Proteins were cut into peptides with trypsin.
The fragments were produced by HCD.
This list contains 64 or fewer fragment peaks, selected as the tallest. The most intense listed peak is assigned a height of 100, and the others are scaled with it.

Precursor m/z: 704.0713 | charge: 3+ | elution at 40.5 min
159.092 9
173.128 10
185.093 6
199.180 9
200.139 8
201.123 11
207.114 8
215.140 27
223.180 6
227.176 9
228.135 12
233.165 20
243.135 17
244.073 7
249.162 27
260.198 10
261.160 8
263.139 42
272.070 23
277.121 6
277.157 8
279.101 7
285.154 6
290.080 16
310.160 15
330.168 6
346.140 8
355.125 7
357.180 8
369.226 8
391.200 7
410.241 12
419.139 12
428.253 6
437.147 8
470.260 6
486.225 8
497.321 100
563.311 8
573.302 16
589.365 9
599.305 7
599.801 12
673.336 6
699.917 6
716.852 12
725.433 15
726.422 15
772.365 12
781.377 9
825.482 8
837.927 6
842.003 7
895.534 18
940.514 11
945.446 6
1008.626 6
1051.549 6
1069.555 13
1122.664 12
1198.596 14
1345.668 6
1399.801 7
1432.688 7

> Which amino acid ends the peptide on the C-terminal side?
K, that is, lysine.

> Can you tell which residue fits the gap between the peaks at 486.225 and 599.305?
The observed gap, 113.080, agrees with the residue mass of leucine or isoleucine (L/I), 113.084.

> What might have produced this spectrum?
#1 LEQDLIYLGGLGIIDPPRK - 99%

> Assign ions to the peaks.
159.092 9 ?
173.128 10 ?
185.093 6 ?
199.180 9 ?
200.139 8 ?
201.123 11 ?
207.114 8 ?
215.140 27 a2
223.180 6 ?
227.176 9 ?
228.135 12 internal LGG
233.165 20 ?
243.135 17 b2
244.073 7 ?
249.162 27 y4++
260.198 10 ?
261.160 8 ?
263.139 42 ?
272.070 23 ?
277.121 6 ?
277.157 8 ?
279.101 7 ?
285.154 6 ?
290.080 16 ?
310.160 15 ?
330.168 6 ?
346.140 8 ?
355.125 7 ?
357.180 8 internal QDL
369.226 8 ?
391.200 7 internal YLGG
410.241 12 ?
419.139 12 ?
428.253 6 ?
437.147 8 ?
470.260 6 internal QDLI
486.225 8 b4
497.321 100 y4
563.311 8 ?
573.302 16 ?
589.365 9 ?
599.305 7 b5
599.801 12 ?
673.336 6 ?
699.917 6 y13++
716.852 12 ?
725.433 15 y6
726.422 15 ?
772.365 12 ?
781.377 9 ?
825.482 8 ?
837.927 6 ?
842.003 7 ?
895.534 18 y8
940.514 11 ?
945.446 6 ?
1008.626 6 y9
1051.549 6 ?
1069.555 13 ?
1122.664 12 y11
1198.596 14 ?
1345.668 6 ?
1399.801 7 ?
1432.688 7 ?

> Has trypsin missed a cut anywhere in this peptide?
1 found, after R18.

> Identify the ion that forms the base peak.
The ion y4 accounts for m/z 497.321: the last 4 residues (PPRK), charge 1+.